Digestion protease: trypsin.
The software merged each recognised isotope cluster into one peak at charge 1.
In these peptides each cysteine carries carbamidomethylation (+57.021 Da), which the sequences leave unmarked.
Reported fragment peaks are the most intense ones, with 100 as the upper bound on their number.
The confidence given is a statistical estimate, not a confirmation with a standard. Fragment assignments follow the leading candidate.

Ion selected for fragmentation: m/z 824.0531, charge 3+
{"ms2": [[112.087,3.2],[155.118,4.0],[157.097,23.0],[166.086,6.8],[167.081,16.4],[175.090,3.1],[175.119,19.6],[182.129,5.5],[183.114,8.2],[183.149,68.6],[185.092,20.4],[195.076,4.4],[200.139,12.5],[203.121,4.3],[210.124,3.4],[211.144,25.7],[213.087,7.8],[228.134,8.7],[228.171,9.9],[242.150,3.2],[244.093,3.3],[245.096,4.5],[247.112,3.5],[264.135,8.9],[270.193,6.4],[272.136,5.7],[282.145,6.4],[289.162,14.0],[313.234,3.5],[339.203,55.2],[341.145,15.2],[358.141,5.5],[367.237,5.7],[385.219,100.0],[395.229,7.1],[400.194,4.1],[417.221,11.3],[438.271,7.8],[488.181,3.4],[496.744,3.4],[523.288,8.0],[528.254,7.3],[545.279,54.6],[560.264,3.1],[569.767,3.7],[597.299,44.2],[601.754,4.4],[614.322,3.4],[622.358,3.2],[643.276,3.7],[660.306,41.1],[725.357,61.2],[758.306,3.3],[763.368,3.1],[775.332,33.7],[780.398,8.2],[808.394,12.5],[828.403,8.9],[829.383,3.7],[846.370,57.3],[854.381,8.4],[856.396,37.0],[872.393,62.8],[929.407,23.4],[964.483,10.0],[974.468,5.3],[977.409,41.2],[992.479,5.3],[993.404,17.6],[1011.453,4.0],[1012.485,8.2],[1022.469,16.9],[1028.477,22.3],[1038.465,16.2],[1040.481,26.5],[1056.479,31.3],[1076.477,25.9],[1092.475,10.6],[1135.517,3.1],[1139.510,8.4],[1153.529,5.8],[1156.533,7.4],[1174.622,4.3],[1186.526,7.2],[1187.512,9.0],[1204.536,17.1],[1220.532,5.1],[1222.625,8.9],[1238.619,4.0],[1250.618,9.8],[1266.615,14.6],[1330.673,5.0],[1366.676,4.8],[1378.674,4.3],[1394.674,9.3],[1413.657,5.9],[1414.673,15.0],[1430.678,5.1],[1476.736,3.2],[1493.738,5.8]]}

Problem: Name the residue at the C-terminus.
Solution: Arginine, i.e. R.

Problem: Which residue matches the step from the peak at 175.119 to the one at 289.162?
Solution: Spacing 114.043 -> asparagine (N), residue mass 114.043.

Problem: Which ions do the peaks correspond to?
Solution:
y1	175.119
y2	289.162
y3	417.221
y4	545.279
y5	660.306
y6	775.332
y7	846.370
y8	977.409
y9	1076.477
y10	1204.536
y12	1414.673
b2	270.193
b3	385.219
b5	597.299
b6	725.357
b7	872.393
b9	1056.479
b10	1153.529
b11	1266.615
b12	1394.674
b13	1493.738
y2-NH3	272.136
y3-NH3	400.194
y4-NH3	528.254
y5-NH3	643.276
y6-NH3	758.306
y10-H2O	1186.526
y10-NH3	1187.512
y19-NH3++	1092.475
b7-CH4SO	808.394
b7-H2O	854.381
b9-CH4SO	992.479
b9-H2O	1038.465
b10-H2O	1135.517
b12-CH4SO	1330.673
b20-H2O++	1139.510
a9	1028.477
a11	1238.619
a12	1366.676
internal PS-CO	157.097
internal PS-H2O	167.081
internal PI-CO	183.149
internal PS	185.092
internal QV-CO	200.139
internal PI	211.144
internal DP	213.087
internal QV	228.134
internal IQ	242.150
internal DQ	244.093
internal M(+15.99)P	245.096
internal PSP-H2O	264.135
internal PSP	282.145
internal PIQ	339.203
internal PDQ	341.145
internal PSPI	395.229
internal PIQV	438.271
internal PDQM(+15.99)	488.181
internal PSPIQ	523.288
internal PSPIQV	622.358
imm. R-NH3	112.087

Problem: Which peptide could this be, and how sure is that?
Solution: RLDPDQM(+15.99)PSPIQVMADDQQNR
How sure: 99%

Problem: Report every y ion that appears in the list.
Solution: y1, y2, y3, y4, y5, y6, y7, y8, y9, y10 and y12.

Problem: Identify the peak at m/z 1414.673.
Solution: The peak at m/z 1414.673 comes from y12, that is, the last 12 residues (PIQVMADDQQNR), charge 1+.